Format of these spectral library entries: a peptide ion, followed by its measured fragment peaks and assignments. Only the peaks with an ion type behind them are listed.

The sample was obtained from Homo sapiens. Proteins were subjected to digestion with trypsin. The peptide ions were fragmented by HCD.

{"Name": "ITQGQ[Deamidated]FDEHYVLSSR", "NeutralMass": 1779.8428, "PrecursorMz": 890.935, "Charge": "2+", "data": [[724.399, 1000, "y6"], [462.267, 907, "y4"], [861.458, 869, "y7"], [990.500, 798, "y8"], [561.335, 763, "y5"], [1252.595, 739, "y10"], [349.183, 719, "y3"], [1438.660, 709, "y12"], [775.353, 704, "y13-NH3++"], [1105.527, 655, "y9"], [101.071, 445, "imm Q"], [187.144, 408, "a2"], [834.387, 358, "y14++"], [230.113, 358, "TQ internal"], [774.858, 307, "y13-H2O++"], [719.836, 279, "y12++"], [175.119, 279, "y1"], [197.128, 253, "b2-H2O"], [315.130, 250, "QGQ[Deamidated] internal"], [262.151, 220, "y2"], [215.139, 210, "b2"], [1381.638, 202, "y11"], [287.135, 200, "TQG internal"], [626.802, 197, "y10++"], [186.087, 195, "QG internal"], [325.187, 186, "b3-H2O"], [120.081, 169, "imm F"], [110.071, 154, "imm H"], [416.177, 153, "TQGQ[Deamidated] internal"], [431.232, 146, "y7++"], [972.489, 134, "y8-H2O"], [1566.718, 125, "y13"], [783.863, 123, "y13++"], [1549.695, 123, "y13-NH3"], [1057.458, 116, "b9"], [825.881, 107, "y14-H2O++ M+1"], [1220.520, 100, "b10"], [400.218, 98, "b4"], [212.103, 97, "TQ-H2O internal"], [825.381, 95, "y14-H2O++"], [332.156, 93, "y3-NH3"], [1319.590, 82, "b11"], [553.267, 77, "y9++"], [158.092, 76, "y1-NH3"], [267.109, 76, "EH internal"], [245.124, 75, "y2-NH3"], [187.071, 72, "GQ[Deamidated] internal"], [682.319, 71, "y11-H2O++"], [1029.463, 69, "a9"], [495.754, 67, "y8++"], [691.324, 64, "y11++"]]}
Reliability: 99%

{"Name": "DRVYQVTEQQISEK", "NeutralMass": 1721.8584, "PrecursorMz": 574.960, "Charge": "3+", "data": [[662.324, 1000, "b5"], [534.266, 439, "b4"], [363.187, 421, "y3"], [761.392, 390, "b6"], [962.477, 373, "y8"], [733.396, 369, "a6"], [861.429, 331, "y7"], [732.387, 282, "y6"], [101.071, 250, "imm Q"], [136.075, 237, "imm Y"], [331.666, 213, "b5++"], [476.271, 208, "y4"], [147.113, 191, "y1"], [371.203, 174, "b3"], [715.362, 169, "y6-NH3"], [431.724, 166, "b7++"], [604.329, 160, "y5"], [634.329, 147, "a5"], [844.424, 143, "b7-H2O"], [129.102, 109, "y1-H2O"], [587.303, 107, "y5-NH3"], [102.055, 107, "imm E"], [231.097, 104, "TE internal"], [276.154, 100, "y2"], [203.102, 99, "TE-CO internal"], [130.086, 95, "y1-NH3"], [843.418, 94, "y7-H2O"], [272.135, 92, "b2"], [183.112, 90, "VT-H2O internal"], [368.156, 90, "EQQ-H2O internal"], [423.214, 88, "b7-NH3++"], [257.124, 85, "QQ internal"], [255.108, 83, "b2-NH3"], [991.482, 76, "b8"], [1061.547, 69, "y9"], [714.376, 68, "y6-H2O"], [201.123, 67, "VT internal"], [422.717, 64, "b7-H2O++"], [258.146, 62, "y2-H2O"], [506.273, 61, "a4"], [487.214, 57, "TEQQ internal"], [586.318, 48, "y5-H2O"], [945.453, 48, "y8-NH3"], [568.957, 47, "parent-H2O+++"], [213.087, 46, "TE-H2O internal"], [359.153, 45, "TEQ internal"], [386.166, 44, "EQQ internal"], [357.692, 41, "y6-H2O++"], [343.208, 39, "a3"], [292.128, 39, "YQ internal"], [354.177, 38, "b3-NH3"], [744.364, 37, "b6-NH3"]]}
Reliability: 99%